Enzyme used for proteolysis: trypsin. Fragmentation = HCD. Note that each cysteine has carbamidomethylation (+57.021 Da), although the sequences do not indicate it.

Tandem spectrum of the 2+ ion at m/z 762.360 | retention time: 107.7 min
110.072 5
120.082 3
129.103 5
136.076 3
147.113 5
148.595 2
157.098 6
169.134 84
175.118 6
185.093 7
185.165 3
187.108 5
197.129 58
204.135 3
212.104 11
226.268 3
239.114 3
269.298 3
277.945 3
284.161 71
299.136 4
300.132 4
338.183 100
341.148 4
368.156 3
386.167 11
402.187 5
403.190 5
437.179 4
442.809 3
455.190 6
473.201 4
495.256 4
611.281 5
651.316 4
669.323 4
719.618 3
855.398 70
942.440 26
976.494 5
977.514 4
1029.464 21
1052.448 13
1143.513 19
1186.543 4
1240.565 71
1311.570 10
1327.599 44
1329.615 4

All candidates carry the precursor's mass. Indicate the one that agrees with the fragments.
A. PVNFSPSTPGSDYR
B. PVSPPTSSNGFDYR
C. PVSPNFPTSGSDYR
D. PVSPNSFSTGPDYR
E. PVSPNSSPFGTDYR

Choice E (PVSPNSSPFGTDYR). Looking at matched b and y ions, we get 5 for A, 9 for B, 10 for C, 11 for D and 14 for E.

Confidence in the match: very strong, 99%
Marked peaks: 338.183: y2; 169.134: a2; 284.161: b3; 1240.565: y11; 855.398: y7; 197.129: b2; 1327.599: y12; 942.440: y8; 1029.464: y9; 1143.513: y10; 386.167: int SPNS; 212.104: int PN; 185.093: int SP; 175.118: y1; 157.098: int SP-CO; 611.281: y5; 187.108: int VS; 1186.543: b12; 669.323: b7; 299.136: int SPN; 651.316: b7-H2O; 495.256: b5; 136.076: imm Y; 120.082: imm F